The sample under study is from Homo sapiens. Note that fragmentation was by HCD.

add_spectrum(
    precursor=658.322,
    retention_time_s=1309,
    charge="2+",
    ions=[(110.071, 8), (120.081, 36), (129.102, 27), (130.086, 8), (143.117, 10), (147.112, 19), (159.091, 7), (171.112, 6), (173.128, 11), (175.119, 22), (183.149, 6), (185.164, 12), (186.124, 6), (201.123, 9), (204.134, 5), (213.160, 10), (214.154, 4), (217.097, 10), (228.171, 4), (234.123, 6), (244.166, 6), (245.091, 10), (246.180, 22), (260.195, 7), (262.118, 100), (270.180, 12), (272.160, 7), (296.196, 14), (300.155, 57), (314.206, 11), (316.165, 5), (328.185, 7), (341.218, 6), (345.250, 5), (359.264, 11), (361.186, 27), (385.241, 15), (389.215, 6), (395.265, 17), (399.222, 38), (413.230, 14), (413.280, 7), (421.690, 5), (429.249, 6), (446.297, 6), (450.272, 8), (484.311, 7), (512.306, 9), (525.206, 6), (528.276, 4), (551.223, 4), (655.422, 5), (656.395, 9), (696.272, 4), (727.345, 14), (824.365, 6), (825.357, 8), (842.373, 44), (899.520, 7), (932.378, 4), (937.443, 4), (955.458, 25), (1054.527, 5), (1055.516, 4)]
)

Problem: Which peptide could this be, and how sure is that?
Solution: FNVIN(deam)GGSHAGNK (98%)

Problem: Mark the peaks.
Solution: 262.12 b2+, 842.37 y9+, 120.08 imm(F), 129.10 y1-H2O+, 361.19 b3+, 955.46 y10+, 147.11 y1+, 727.35 y8+, 185.16 internal VI-CO, 245.09 b2-NH3+, 213.16 internal VI, 110.07 imm(H), 130.09 y1-NH3+, 328.19 internal VIN(deam), 234.12 a2+, 824.37 y9-H2O+, 389.22 y4+, 421.69 y9++, 1054.53 y11+, 937.44 y10-H2O+

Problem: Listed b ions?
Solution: b2 and b3.

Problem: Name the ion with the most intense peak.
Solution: The identity of the m/z 262.118 peak is b2+: the first 2 residues (FN), charge 1+.